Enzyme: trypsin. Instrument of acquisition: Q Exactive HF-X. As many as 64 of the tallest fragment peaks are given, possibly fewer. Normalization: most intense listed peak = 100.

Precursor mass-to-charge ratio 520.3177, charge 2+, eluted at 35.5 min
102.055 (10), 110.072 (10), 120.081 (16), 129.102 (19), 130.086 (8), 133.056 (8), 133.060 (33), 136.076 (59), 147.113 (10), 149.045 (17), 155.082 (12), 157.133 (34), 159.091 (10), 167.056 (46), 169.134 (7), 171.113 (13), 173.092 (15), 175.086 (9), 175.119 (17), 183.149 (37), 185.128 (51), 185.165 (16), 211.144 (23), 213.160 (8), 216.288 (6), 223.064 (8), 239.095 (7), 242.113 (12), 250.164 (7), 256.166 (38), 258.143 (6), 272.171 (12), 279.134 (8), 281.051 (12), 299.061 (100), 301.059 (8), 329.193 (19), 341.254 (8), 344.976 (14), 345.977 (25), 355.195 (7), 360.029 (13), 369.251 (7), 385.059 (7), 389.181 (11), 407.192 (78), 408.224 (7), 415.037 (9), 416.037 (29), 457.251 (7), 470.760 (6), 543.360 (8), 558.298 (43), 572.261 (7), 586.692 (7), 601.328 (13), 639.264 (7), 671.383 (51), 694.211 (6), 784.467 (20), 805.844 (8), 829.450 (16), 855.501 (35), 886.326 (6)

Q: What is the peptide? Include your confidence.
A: LAALLTQPGR - confident

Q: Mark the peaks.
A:
- y6+, 671.38
- b2+, 185.13
- y5+, 558.30
- b3+, 256.17
- y8+, 855.50
- a2+, 157.13
- y7+, 784.47
- y3+, 329.19
- y1+, 175.12
- a4+, 341.25
- y4+, 457.25
- b4+, 369.25

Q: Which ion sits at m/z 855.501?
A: The ion y8+ gives the peak at m/z 855.501; it corresponds to the last 8 residues (ALLTQPGR), charge 1+.

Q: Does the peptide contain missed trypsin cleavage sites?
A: Count: 0.

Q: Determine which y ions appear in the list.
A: y1, y3, y4, y5, y6, y7 and y8.

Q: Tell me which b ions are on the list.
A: b2, b3 and b4.